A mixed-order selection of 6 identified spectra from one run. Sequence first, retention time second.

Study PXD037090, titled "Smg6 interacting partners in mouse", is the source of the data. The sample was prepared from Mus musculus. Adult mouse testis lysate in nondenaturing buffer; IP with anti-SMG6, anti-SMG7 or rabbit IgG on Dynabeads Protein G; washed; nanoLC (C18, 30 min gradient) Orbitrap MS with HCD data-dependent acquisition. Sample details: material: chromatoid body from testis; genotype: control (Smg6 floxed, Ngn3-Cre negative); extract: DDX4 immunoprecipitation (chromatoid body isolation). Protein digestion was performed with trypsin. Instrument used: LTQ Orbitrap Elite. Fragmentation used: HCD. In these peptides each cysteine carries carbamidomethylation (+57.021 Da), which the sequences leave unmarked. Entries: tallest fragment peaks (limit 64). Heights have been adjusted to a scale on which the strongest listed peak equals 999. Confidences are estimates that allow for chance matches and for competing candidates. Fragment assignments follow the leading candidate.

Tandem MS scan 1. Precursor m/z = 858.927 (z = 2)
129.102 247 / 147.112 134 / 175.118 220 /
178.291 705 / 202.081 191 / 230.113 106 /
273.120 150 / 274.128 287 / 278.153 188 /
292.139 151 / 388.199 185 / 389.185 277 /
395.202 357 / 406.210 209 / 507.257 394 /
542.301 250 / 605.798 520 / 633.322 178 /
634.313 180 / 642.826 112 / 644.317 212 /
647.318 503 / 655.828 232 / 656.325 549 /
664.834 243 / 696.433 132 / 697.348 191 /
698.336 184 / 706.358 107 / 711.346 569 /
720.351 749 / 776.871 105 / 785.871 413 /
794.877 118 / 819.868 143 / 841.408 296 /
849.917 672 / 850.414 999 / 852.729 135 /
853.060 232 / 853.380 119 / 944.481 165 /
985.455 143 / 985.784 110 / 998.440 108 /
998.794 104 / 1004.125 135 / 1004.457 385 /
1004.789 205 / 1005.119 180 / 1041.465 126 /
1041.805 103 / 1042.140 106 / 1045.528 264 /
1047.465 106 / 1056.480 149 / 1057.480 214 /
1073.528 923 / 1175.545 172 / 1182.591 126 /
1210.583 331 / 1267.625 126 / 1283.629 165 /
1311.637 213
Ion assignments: y1 147.112, y2 278.153, y3 406.210, y4 507.257, y5 644.317, y10 1175.545, b2 202.081, b3 273.120, b5 542.301, b9 944.481, b10 1073.528, b11 1210.583, b11^2 605.798, b12 1311.637, b12^2 656.325, b13^2 720.351, b14^2 785.871, y1-18 129.102, y3-18 388.199, y3-17 389.185, b12-18^2 647.318, b13-18^2 711.346, b14-18^2 776.871, a11 1182.591, p-18^2 849.917, p-17^2 850.414, int TQ 230.113
Peptide call: NSAIRPSAFEHTQMK (99%)
RT (min): 11.1

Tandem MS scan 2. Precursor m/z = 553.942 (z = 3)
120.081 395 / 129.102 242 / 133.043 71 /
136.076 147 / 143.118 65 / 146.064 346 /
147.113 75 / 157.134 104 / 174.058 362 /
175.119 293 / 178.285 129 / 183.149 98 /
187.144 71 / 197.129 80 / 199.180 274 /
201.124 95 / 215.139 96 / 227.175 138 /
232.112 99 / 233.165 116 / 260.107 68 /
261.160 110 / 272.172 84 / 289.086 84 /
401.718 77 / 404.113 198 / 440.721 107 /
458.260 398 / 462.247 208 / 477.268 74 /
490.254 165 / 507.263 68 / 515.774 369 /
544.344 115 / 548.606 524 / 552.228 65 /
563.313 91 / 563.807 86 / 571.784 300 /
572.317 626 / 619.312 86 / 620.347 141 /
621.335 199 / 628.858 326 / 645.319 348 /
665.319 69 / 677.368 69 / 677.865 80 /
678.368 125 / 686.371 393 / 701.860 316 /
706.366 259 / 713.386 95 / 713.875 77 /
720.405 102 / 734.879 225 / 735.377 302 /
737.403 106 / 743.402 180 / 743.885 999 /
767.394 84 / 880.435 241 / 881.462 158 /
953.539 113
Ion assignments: y1 175.119, y6^2 401.718, y7^2 458.260, y8^2 515.774, y9^2 572.317, y10^2 628.858, y11^2 686.371, y12^2 743.885, b1 174.058, b2 289.086, b3 404.113, y8-17^2 507.263, y9-18^2 563.313, y9-17^2 563.807, y10-17^2 620.347, y11-18^2 677.368, y11-17^2 677.865, y12-18^2 734.879, y12-17^2 735.377, a1 146.064, int LL-28 199.180, int LL 227.175, y11-17^2 isotope 678.368
Peptide call: [+42.0106]-MDDLLDLGEERRR (99%)
RT (min): 24.5

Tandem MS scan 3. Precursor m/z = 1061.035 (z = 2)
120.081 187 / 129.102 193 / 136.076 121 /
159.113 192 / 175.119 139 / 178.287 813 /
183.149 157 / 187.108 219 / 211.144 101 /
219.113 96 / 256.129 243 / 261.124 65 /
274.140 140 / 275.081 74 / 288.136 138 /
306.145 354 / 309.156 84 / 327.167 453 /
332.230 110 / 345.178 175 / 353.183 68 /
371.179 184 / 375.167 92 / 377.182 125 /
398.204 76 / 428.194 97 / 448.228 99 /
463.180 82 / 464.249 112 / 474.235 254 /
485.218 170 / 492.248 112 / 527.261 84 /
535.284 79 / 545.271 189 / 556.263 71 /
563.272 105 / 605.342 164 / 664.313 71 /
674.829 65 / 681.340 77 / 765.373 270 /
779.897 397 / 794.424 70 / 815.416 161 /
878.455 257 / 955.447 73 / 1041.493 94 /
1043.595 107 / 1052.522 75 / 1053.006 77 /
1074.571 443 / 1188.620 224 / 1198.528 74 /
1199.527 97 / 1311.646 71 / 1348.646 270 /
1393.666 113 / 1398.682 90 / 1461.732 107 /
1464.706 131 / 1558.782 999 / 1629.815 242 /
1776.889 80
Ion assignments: y3 332.230, y5 605.342, y6 765.373, y7 878.455, y9 1074.571, y10 1188.620, y11 1348.646, y11^2 674.829, y12 1461.732, y13 1558.782, y13^2 779.897, y14 1629.815, y14^2 815.416, y15 1776.889, b2 187.108, b3 274.140, b4 345.178, b5 492.248, y1-18 129.102, b3-18 256.129, b4-18 327.167, b5-18 474.235, b6-18 545.271, a2 159.113, a5 464.249, p-17^2 1052.522, int PI-28 183.149, int PI 211.144, int AF 219.113, int CN 275.081, int SAF-18 288.136, int SAF 306.145, int SAFA 377.182, int PICN 485.218, int PICNPV 681.340, immonium F 120.081
Peptide call: SVSAFAPICNPVLCSWGKK (99%)
RT (min): 24.9

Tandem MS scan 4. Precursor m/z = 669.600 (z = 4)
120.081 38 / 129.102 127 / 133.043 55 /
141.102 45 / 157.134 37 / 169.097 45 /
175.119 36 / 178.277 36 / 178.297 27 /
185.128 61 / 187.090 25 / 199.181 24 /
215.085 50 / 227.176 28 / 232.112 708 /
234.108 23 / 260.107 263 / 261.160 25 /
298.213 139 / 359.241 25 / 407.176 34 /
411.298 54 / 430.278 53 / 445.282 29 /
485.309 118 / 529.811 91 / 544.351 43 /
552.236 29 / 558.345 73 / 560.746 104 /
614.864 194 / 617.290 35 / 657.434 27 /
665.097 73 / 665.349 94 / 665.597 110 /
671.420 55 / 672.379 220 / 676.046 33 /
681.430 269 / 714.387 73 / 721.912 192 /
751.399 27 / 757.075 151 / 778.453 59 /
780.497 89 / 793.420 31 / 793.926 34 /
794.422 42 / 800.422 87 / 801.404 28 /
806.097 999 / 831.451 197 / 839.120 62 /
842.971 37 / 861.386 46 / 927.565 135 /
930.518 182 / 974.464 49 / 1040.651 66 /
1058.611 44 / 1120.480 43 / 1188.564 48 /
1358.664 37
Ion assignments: y1 175.119, y3 359.241, y4 430.278, y6 671.420, y7 831.451, y8 930.518, y9 1058.611, y9^2 529.811, y11^2 614.864, y12^2 672.379, y13^2 721.912, y14^2 778.453, y15^2 842.971, y18^3 676.046, y19^3 714.387, y20^3 757.075, y21^3 806.097, y22^3 839.120, b2 260.107, b3 407.176, b9 1120.480, b9^2 560.746, b10^2 617.290, b9-17^2 552.236, a1 133.043, a2 232.112, p-18^4 665.097, p-17^4 665.349, int AL-28 157.134, int AL 185.128, immonium F 120.081, p-17^4 isotope 665.597
Peptide call: CVFQDRGQELVDGLKVCLQAALR (99%)
RT (min): 29.9

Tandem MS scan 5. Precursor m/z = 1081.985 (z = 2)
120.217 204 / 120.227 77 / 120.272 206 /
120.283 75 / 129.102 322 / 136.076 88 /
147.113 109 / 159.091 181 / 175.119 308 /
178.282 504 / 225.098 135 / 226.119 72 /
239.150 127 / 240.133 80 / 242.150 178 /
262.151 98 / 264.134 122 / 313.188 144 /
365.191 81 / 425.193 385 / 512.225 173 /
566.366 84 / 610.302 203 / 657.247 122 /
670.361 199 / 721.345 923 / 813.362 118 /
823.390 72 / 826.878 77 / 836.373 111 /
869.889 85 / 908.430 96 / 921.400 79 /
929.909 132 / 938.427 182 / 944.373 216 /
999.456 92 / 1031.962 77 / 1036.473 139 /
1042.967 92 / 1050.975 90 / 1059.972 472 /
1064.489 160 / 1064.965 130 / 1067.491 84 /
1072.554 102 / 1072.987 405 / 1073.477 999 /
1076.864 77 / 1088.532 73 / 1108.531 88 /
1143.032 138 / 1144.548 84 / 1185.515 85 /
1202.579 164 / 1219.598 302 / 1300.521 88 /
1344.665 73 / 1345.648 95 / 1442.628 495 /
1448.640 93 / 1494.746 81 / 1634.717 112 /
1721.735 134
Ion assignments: y1 175.119, y2 262.151, y5 721.345, y6 836.373, y9 1219.598, y9^2 610.302, y13^2 869.889, y14^2 938.427, b3 425.193, b4 512.225, b7 944.373, b11 1442.628, y8-17 1088.532, y9-17 1202.579, y11-17 1448.640, y12-17 1634.717, y14-17^2 929.909, p-18^2 1072.987, p-17^2 1073.477, int HS 225.098, immonium W 159.091
Peptide call: TWHSWMDNIRDWCISR (99%)
RT (min): 25.9

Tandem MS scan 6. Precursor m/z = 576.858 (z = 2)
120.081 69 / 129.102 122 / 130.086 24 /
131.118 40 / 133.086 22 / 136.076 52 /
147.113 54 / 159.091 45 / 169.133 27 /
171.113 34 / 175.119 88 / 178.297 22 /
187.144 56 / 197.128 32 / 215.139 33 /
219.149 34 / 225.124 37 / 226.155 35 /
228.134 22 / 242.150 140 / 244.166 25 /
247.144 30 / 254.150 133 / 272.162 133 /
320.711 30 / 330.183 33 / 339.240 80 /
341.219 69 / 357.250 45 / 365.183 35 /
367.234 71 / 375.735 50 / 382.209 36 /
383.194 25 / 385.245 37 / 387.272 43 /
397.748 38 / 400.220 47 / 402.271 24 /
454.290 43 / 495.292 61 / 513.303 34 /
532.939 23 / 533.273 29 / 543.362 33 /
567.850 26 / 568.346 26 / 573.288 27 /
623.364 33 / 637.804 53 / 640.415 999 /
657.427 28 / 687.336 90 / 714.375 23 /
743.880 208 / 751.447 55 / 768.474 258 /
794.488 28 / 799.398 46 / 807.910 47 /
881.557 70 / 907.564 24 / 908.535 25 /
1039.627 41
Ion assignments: y1 175.119, y3 387.272, y5 543.362, y6 640.415, y6^2 320.711, y7 768.474, y8 881.557, y10 1039.627, b2 171.113, b3 272.162, b4 385.245, b5 513.303, y7-17 751.447, b3-18 254.150, b4-18 367.234, b5-18 495.292, a3 244.166, a4 357.250, p-18^2 567.850, p-17^2 568.346, int TL-28 187.144, int TL-18 197.128, int TL 215.139, int LQ 242.150, int QPGV 382.209, int GTLQ 400.220
Peptide call: LGTLQPGVVLR (99%)
RT (min): 18.4